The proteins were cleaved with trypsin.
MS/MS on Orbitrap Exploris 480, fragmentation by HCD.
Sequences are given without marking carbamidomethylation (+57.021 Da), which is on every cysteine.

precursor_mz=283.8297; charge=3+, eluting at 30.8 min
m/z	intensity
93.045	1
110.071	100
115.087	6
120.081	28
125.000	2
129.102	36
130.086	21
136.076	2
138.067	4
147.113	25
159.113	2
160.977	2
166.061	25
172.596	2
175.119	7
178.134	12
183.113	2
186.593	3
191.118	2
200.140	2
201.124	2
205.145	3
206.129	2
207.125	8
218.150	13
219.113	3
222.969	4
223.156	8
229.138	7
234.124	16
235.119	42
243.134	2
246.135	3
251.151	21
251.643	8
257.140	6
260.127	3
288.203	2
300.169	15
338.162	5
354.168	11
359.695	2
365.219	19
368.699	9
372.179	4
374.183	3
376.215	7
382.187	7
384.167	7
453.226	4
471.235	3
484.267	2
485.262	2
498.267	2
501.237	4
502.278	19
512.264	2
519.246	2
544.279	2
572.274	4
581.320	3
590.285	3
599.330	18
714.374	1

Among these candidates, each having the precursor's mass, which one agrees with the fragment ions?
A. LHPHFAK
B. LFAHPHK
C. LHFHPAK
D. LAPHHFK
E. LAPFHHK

The answer is LHPHFAK, option A. Compare the matched b and y ions: 12 for A, 3 for B, 6 for C, 2 for D and 2 for E.

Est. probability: 99%
What each peak is:
110.071: immonium H
120.081: immonium F
129.102: y1-H2O
130.086: y1-NH3
147.113: y1
183.113: y3^2+
191.118: internal FA-CO
200.140: y2-H2O
201.124: y2-NH3
207.125: internal HP-CO
218.150: y2
219.113: internal FA
223.156: a2
235.119: internal HP
243.134: b4^2+
246.135: y6^3+
251.151: b2
251.643: y4^2+
300.169: y5^2+
365.219: y3
368.699: y6^2+
372.179: internal HPH
382.187: internal PHF
453.226: internal PHFA
484.267: y4-H2O
485.262: b4
502.278: y4
519.246: internal HPHF
599.330: y5